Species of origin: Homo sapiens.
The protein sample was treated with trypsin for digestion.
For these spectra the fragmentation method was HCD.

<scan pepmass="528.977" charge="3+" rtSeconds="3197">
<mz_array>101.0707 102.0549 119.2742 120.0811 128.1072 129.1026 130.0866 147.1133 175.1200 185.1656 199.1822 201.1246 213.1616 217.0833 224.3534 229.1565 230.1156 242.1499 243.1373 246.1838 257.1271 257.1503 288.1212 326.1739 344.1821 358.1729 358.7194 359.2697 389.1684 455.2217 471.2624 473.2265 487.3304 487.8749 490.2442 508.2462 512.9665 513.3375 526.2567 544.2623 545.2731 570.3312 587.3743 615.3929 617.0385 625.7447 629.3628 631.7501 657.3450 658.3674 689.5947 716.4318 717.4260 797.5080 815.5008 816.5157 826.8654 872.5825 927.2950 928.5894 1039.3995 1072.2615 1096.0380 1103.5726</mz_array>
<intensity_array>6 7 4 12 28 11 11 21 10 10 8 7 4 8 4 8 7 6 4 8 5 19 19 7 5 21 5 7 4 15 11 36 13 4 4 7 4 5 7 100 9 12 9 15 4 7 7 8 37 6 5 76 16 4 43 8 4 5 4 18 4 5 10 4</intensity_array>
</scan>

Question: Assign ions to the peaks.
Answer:
147.1133: y_1
246.1838: y_2
359.2697: y_3
487.3304: y_4
716.4318: y_6
358.7194: y_6²⁺
815.5008: y_7
928.5894: y_8
257.1503: b_2
344.1821: b_3
473.2265: b_4
544.2623: b_5
657.3450: b_6
129.1026: y_1-H2O
130.0866: y_1-NH3
326.1739: b_3-H2O
526.2567: b_5-H2O
128.1072: a_1
229.1565: a_2
185.1656: internal-LV-CO
201.1246: internal-VT
213.1616: internal-LV
217.0833: internal-SE
230.1156: internal-TQ
242.1499: internal-QL
257.1271: internal-QQ
288.1212: internal-SEA
358.1729: internal-TQQ
389.1684: internal-TSEA
101.0707: imm(Q)
102.0549: imm(E)

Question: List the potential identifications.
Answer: (+42.01)-ITSEALLVTQQLVK
Est. probability: 99%